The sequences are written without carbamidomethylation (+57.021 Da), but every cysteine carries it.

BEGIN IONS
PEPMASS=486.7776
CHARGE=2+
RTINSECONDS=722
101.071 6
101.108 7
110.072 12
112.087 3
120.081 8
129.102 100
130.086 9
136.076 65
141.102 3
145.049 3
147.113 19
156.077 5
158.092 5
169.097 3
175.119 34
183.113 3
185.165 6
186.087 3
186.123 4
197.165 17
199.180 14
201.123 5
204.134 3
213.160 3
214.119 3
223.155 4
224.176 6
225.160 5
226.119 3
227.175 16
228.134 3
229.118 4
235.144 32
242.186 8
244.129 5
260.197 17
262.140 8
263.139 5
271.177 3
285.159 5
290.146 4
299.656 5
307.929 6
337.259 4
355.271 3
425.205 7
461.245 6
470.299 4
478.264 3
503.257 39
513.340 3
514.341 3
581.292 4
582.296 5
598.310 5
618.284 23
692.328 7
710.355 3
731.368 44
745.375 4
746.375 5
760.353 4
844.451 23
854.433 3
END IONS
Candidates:
#1 KLLDGGVDR [99%]
Molecular formula: C41H73N13O14 | Theoretical neutral mass: 971.5400 Da | Mass error: +0.7 ppm | Explained intensity: 32% | Backbone bonds with an ion: 6 of 8 | Protein: Dynein axonemal heavy chain 7 (CHLRE_05g244250v5, A0A2K3DSC5) | Location: 2155-2163 | Taxon: Chlamydomonas reinhardtii | Residues whose order the peaks leave open: G5-V7
Fragment matches: 175.12 (y1+ +R) | 290.15 (y2+ +D) | 503.26 (y5+ +GGV) | 618.28 (y6+ +D) | 731.37 (y7+ +L) | 844.45 (y8+ +L) | 242.19 (b2+ +KL) | 355.27 (b3+ +L) | 470.30 (b4+ +D) | 158.09 (y1-NH3+) | 224.18 (b2-H2O+) | 225.16 (b2-NH3+) | 337.26 (b3-H2O+) | 101.11 (a1+) | 478.26 (precursor-NH3++) | 214.12 (internal GGV) | 112.09 (immonium R-NH3)

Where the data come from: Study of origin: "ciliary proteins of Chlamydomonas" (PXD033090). Organism(s): Chlamydomonas reinhardtii. Recorded for this sample: strain: 21gr (CC-1690, mt+); genotype: wild type; material: cilia. Digestion protease: trypsin. Measured on Q Exactive HF (HCD).